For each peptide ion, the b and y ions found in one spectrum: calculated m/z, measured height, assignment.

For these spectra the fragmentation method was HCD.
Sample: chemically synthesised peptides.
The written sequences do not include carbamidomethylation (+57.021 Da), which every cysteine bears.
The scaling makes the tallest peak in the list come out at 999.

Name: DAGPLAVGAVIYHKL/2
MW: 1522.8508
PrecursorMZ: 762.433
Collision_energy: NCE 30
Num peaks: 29
132.102 20 y1
187.071 100 b2
244.093 100 b3
260.197 310 y2
341.146 220 b4
397.256 500 y3
454.230 250 b5
525.267 490 b6
535.821 50 y10++
560.319 370 y4
592.364 20 y11++
624.335 180 b7
640.890 320 y12++
669.401 210 y13++
673.403 220 y5
681.357 30 b8
704.919 30 y14++
752.394 60 b9
772.472 130 y6
843.509 120 y7
851.462 50 b10
900.530 999 y8
964.546 20 b11
999.599 709 y9
1070.636 460 y10
1183.720 90 y11
1264.668 20 b13
1280.772 40 y12
1337.794 20 y13

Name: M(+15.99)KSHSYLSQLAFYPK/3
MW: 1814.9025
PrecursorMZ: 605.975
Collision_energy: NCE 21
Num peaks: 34
147.113 43 y1
244.166 463 y2
250.618 29 b4++
276.138 14 b2
294.134 87 b5++
369.713 43 y6++
375.666 391 b6++
407.229 246 y3
432.208 999 b7++
433.742 87 y7++
475.724 434 b8++
477.258 159 y8++
500.229 87 b4
533.800 72 y9++
539.753 724 b9++
554.297 304 y4
596.295 927 b10++
615.332 43 y10++
625.334 811 y5
631.814 391 b11++
658.848 29 y11++
705.348 246 b12++
738.419 463 y6
750.324 72 b6
770.893 43 y13++
786.879 203 b13++
835.406 29 b14++
863.408 101 b7
866.477 188 y7
950.440 43 b8
953.509 405 y8
1066.593 130 y9
1078.499 29 b9
1229.656 14 y10

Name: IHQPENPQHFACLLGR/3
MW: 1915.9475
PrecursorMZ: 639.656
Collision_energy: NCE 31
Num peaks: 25
175.119 40 y1
232.140 70 y2
251.150 999 b2
345.224 50 y3
379.209 539 b3
458.309 50 y4
487.255 150 y8++
541.262 20 b9++
599.811 250 y10++
605.304 20 b5
618.339 130 y5
650.315 10 b11++
656.833 150 y11++
689.376 310 y6
719.347 90 b6
721.354 70 y12++
769.880 819 y13++
816.400 20 b7
833.910 60 y14++
836.445 420 y7
944.458 50 b8
973.504 290 y8
1101.562 20 y9
1198.615 190 y10
1312.658 10 y11

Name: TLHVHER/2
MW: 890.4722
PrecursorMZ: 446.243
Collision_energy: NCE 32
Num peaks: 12
175.119 230 y1
215.139 40 b2
270.648 20 y4++
304.162 80 y2
339.178 999 y5++
352.198 290 b3
395.720 100 y6++
441.220 639 y3
451.266 30 b4
540.289 749 y4
677.348 619 y5
790.432 20 y6

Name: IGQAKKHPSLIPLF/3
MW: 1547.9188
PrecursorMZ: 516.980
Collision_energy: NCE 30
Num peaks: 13
166.086 619 y1
171.113 10 b2
279.170 30 y2
299.171 30 b3
370.208 20 b4
376.223 40 y3
462.271 20 y8++
474.275 10 b9++
530.817 160 b10++
587.359 999 b11++
635.885 300 b12++
692.427 410 b13++
1173.710 20 b11

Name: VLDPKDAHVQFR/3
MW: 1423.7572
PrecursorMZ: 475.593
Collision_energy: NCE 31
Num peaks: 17
175.119 30 y1
213.160 80 b2
322.187 30 y2
328.187 40 b3
343.690 40 y5++
379.209 60 y6++
436.722 60 y7++
450.246 120 y3
500.770 150 y8++
549.296 999 y9++
606.810 60 y10++
663.352 40 y11++
668.361 20 b6
686.373 100 y5
757.410 110 y6
872.437 240 y7
1000.532 40 y8

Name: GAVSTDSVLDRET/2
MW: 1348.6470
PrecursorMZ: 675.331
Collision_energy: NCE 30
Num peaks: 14
120.066 120 y1
129.066 100 b2
228.134 330 b3
315.166 210 b4
405.209 220 y3
520.236 320 y4
633.320 589 y5
732.389 230 y6
819.421 539 y7
934.448 679 y8
1035.495 549 y9
1101.553 40 b11
1122.527 999 y10
1221.596 80 y11